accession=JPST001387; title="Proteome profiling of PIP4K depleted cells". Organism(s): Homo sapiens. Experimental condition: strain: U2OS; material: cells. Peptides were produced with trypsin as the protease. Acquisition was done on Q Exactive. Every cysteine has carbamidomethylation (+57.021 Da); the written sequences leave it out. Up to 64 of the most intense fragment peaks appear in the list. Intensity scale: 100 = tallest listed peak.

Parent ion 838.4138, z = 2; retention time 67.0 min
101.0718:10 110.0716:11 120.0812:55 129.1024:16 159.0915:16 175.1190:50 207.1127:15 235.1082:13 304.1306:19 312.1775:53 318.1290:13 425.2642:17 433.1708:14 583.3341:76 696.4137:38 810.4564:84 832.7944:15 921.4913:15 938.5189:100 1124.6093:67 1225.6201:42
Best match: FSSETWQNLGTLHR
Confidence: confident, 99%
Modified residues: none
Formula: C74H110N22O23
Calculated monoisotopic mass: 1674.8114 Da
Matched intensity: 96%
Source protein: Putative protein-lysine deacylase ABHD14B (ABHD14B, Q96IU4)
Protein's organism: Homo sapiens
Measured neutral mass: 1674.813 Da
Stretches of unproven order: F1-S2, S3-E4, G10-T11
Fragment assignments:
- imm(Q), 101.0718
- imm(H), 110.0716
- imm(F), 120.0812
- imm(W), 159.0915
- y1, 175.1190
- a2, 207.1127
- b2, 235.1082
- b3-H2O, 304.1306
- y2, 312.1775
- internal SET, 318.1290
- y3, 425.2642
- b4-H2O, 433.1708
- y5, 583.3341
- y6, 696.4137
- y7, 810.4564
- y8-NH3, 921.4913
- y8, 938.5189
- y9, 1124.6093
- y10, 1225.6201